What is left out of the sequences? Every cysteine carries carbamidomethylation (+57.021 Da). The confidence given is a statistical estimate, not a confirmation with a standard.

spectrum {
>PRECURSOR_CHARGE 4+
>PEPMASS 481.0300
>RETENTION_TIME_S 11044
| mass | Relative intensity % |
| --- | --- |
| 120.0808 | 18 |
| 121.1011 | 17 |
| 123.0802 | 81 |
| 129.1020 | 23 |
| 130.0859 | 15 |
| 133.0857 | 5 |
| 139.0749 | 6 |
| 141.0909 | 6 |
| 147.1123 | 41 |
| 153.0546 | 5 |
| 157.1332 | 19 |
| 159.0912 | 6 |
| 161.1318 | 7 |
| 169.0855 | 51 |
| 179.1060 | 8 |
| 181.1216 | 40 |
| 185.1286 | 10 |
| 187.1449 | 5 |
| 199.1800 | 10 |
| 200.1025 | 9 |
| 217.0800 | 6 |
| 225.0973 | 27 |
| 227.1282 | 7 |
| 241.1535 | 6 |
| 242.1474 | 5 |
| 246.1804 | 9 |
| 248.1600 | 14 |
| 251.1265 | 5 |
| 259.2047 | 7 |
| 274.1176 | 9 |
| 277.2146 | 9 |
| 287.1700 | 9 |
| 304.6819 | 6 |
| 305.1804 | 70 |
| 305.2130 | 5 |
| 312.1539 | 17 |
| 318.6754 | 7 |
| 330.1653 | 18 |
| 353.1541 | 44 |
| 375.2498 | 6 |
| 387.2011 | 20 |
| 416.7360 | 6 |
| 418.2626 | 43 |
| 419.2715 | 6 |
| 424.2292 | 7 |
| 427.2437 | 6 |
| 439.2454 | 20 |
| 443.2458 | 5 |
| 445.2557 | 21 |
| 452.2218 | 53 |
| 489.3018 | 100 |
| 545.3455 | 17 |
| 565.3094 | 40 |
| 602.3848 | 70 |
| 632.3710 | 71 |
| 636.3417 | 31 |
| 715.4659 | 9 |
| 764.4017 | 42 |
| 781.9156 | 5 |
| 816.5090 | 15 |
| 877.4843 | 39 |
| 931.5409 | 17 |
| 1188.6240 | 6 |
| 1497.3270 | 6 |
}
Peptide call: SHQVLAQLLDTLLAIGTK
Confidence in the match: 0.99
Mods: none
Protein match: Integrator complex subunit 4 (INTS4, Q96HW7)
Taxon: Homo sapiens
What each peak is: y1-18 = 129.1020, y1-17 = 130.0859, y1 = 147.1123, int LA-28 = 157.1332, int LA = 185.1286, int AQ = 200.1025, int DT = 217.0800, b2 = 225.0973, int QL = 242.1474, y2 = 248.1600, y3-18 = 287.1700, y3 = 305.1804, int LDT-18 = 312.1539, b6^2 = 318.6754, int LDT = 330.1653, b3 = 353.1541, y4 = 418.2626, a4 = 424.2292, b8^2 = 439.2454, int LLDT = 443.2458, b4 = 452.2218, y5 = 489.3018, b5 = 565.3094, y6 = 602.3848, b6 = 636.3417, y7 = 715.4659, b7 = 764.4017, y8 = 816.5090, b8 = 877.4843, y9 = 931.5409, b11-18 = 1188.6240

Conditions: Sample organism: Homo sapiens. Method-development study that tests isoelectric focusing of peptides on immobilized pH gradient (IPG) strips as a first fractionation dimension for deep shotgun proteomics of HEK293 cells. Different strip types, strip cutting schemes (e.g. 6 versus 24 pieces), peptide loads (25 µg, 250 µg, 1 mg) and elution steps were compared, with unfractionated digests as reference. Conditions of this sample: run type: fraction series; strain: HEK293; material: cells; dose: 1 mg peptide; fraction: 04. The protease used was trypsin. Method used for fragmentation: HCD.